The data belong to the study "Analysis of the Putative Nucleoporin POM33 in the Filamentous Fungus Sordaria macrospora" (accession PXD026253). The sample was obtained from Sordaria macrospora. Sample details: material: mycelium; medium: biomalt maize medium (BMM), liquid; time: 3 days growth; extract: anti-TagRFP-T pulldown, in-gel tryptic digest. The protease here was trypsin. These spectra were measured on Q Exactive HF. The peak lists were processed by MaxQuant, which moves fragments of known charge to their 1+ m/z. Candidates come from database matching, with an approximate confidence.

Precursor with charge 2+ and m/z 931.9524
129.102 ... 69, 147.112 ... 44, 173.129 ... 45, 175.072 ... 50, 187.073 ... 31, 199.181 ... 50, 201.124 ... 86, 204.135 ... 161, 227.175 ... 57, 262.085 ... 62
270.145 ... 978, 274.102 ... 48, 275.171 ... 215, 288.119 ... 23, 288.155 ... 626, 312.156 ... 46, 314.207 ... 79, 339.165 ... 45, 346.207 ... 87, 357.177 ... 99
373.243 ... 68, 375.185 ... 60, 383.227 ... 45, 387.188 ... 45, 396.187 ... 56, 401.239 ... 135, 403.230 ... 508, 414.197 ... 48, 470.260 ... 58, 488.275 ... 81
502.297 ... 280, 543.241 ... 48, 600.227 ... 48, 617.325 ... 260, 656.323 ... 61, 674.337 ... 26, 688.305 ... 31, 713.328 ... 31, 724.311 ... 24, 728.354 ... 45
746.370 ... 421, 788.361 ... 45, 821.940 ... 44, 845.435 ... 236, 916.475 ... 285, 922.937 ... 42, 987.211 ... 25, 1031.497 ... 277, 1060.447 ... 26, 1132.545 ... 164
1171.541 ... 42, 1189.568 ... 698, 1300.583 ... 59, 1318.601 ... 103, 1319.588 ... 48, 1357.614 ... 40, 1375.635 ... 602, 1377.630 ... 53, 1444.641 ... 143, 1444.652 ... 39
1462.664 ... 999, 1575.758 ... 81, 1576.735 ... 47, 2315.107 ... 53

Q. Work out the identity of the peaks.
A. {"y1-H2O": 129.102, "y1": 147.112, "internal-SL-CO": 173.129, "b2": 175.072, "internal-GE": 187.073, "internal-LL-CO": 199.181, "internal-SL": 201.124, "y2": 204.135, "internal-LL": 227.175, "b3-H2O": 270.145, "internal-SGE": 274.102, "y3": 275.171, "internal-EGT": 288.119, "b3": 288.155, "internal-SLL": 314.207, "y4": 346.207, "a4": 373.243, "b4-H2O": 383.227, "internal-LSGE": 387.188, "b4": 401.239, "y5": 403.230, "b5-H2O": 470.260, "b5": 488.275, "y6": 502.297, "y7": 617.325, "b7-H2O": 656.323, "b7": 674.337, "y8-H2O": 728.354, "y8": 746.370, "y9": 845.435, "y10": 916.475, "precursor-H2O 2+": 922.937, "y11": 1031.497, "y12": 1132.545, "y13": 1189.568, "y14": 1318.601, "y15-H2O": 1357.614, "y15": 1375.635, "y16-H2O": 1444.652, "y16": 1462.664, "y17": 1575.758}

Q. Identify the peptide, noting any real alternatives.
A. SSLLSGEGTDAVEDVGAAGK [99%]

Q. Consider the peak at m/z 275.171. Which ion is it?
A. What appears at m/z 275.171 is y3, namely the last 3 residues (AGK), charge 1+.